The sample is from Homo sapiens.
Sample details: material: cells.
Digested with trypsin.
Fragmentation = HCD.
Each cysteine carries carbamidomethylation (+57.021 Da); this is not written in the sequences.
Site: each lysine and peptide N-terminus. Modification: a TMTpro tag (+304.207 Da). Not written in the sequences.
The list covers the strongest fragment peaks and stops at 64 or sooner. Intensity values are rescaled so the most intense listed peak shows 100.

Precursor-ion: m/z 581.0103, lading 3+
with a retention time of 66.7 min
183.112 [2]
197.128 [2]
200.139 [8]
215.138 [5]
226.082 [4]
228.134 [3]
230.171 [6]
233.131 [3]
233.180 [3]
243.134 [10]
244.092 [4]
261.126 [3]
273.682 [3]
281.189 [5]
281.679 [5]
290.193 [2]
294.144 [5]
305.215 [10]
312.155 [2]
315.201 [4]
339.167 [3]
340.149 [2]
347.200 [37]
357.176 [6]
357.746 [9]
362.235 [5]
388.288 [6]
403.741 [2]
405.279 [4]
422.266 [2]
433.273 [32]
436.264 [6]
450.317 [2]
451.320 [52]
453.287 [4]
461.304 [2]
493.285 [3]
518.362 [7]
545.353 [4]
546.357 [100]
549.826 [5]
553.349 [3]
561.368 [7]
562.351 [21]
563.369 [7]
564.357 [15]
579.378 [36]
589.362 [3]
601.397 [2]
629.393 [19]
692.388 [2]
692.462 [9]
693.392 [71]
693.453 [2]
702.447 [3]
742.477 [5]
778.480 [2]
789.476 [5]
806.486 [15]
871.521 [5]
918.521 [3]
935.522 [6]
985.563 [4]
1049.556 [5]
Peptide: GALM[Oxidation]LENLQK, near certain
Elemental formula: C64[13C]14H135N15[15N]4O22S
Monoisotopic mass: 1740.0101 Da
Precursor error: -0.6 ppm
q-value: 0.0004
Source protein: Apoptotic chromatin condensation inducer in the nucleus (ACIN1, Q9UKV3)
Location: 104-113
Protein's organism: Homo sapiens
Order not fixed by the main ion series: L5-E6
Fragment annotation:
200.139: int. NL-CO
215.138: int. LE-CO
226.082: int. EN-H2O
228.134: int. NL
233.131: int. LM[Oxidation]-CO
243.134: int. LE
244.092: int. EN
261.126: int. LM[Oxidation]
281.679: y_2-NH3^2+
290.193: y_2^2+
305.215: whole tag
339.167: int. LEN-H2O
357.176: int. LEN
362.235: b_1
405.279: a_2
433.273: b_2
451.320: y_1
518.362: a_3
546.357: b_3
561.368: y_2-H2O
562.351: y_2-NH3
579.378: y_2
629.393: b_4-CH4SO
692.462: y_3
693.392: b_4
742.477: b_5-CH4SO
789.476: y_4-NH3
871.521: b_6-CH4SO
918.521: y_5-NH3
935.522: b_6
985.563: b_7-CH4SO
1049.556: b_7